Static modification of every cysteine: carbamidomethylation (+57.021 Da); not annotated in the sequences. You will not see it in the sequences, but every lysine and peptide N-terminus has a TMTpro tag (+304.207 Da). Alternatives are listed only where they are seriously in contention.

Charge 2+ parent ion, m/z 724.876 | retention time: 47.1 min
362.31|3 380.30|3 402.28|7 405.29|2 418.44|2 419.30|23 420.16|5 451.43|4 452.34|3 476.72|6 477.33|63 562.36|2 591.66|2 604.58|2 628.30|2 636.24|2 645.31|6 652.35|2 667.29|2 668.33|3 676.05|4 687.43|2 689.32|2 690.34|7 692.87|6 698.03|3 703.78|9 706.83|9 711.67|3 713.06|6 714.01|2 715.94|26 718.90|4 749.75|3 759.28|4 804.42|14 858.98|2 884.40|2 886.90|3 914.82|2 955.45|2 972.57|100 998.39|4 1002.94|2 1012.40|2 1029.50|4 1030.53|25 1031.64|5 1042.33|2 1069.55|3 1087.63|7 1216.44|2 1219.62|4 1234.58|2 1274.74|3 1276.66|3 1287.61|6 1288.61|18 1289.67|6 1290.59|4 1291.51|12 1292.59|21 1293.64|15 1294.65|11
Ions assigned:
mz,ion
419.30,y3
645.31,y5
380.30,y6++
972.57,y9
1087.63,y10
362.31,b1
477.33,b2
690.34,b5
804.42,b6
1030.53,b8
1274.74,b10
402.28,y3-NH3
628.30,y5-NH3
1069.55,y10-H2O
884.40,b7-NH3
715.94,p-H2O++
420.16,y3 M+1
1031.64,b8 M+1
Sequence: GN[Deamidated]GGVNPEPFR
Assignment confidence: 0.99
Alternatives: -
Mods: deamidation on N2 | Theoretical neutral mass: 1447.7380 Da | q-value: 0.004 | Precursor neutral mass: 1447.737 Da

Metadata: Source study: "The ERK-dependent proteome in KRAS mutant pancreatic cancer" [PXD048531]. The biological source of the sample is Homo sapiens. Urea lysis, reduction/alkylation, LysC/trypsin digestion, TMTpro 16-plex labelling, high-pH RP fractionation (24 proteome fractions; Fe-NTA then TiO2 phosphoenrichment), nanoLC C18 120 min on Orbitrap Fusion Lumos, SPS-MS3 for proteome, HCD MS2 for phosphoproteome. The sample: material: cultured cells; health: pancreatic ductal adenocarcinoma (KRAS mutant); extract: total peptides (global proteome); multiplexed conditions: SCH772984 1 uM vs vehicle (DMSO), 1 h and 24 h; fraction: 8. Proteolysis: trypsin. The measurements used Orbitrap Fusion Lumos as the mass spectrometer and CID for fragmentation. Fragment m/z values are accurate only to about 0.5.